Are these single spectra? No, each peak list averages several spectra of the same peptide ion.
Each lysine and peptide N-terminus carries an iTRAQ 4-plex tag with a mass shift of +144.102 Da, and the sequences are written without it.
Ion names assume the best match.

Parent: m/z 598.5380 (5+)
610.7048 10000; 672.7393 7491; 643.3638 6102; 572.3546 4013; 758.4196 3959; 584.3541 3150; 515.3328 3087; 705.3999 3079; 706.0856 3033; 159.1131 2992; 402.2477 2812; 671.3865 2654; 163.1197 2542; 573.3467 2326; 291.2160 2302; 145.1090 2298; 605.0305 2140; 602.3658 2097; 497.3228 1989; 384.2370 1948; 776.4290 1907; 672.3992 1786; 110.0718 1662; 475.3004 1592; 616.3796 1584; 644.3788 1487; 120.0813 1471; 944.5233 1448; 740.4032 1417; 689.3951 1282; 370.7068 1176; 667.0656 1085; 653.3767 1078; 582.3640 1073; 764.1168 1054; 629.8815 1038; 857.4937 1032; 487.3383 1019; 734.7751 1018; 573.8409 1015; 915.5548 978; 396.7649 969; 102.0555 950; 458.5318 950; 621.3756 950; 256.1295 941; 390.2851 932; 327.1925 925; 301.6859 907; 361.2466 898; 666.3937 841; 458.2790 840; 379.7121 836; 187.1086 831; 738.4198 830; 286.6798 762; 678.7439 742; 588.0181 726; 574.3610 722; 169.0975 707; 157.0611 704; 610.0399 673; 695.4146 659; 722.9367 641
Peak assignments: {"102.0555": "immonium E", "145.1090": "whole tag", "159.1131": "int(SV-CO)", "169.0975": "int(PA)", "187.1086": "int(SV)", "286.6798": "y4++", "291.2160": "y1", "384.2370": "b3-H2O", "402.2477": "b3", "458.2790": "y3-NH3", "475.3004": "y3", "487.3383": "a4", "497.3228": "b4-H2O", "515.3328": "b4", "572.3546": "y4", "574.3610": "a5", "582.3640": "y9-H3PO4++", "584.3541": "b5-H2O", "602.3658": "b5", "643.3638": "y14+++", "671.3865": "b6-H2O", "672.3992": "b6-H2O iso1", "689.3951": "b6", "695.4146": "y11-H3PO4++", "705.3999": "y16+++", "738.4198": "y17+++", "758.4196": "b7-H2O", "776.4290": "b7", "857.4937": "b8-H2O", "915.5548": "y14-H3PO4++", "944.5233": "b9-H2O"}
Likeliest peptide: IGSLSSSVSVPAKPERRPS[Phospho]LPPSK
Probability correct: 0.95
Modifications: phosphorylation on S19; Formula: C120[13C]9H223N35[15N]3O40P; Matched intensity: 52%; Cleavages seen: 10 of 23; Residues the ladder does not order: I1-S3, S9-V10, P11-L20, P22-S23

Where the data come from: The material is from Mus musculus. The peptide ions were fragmented by HCD.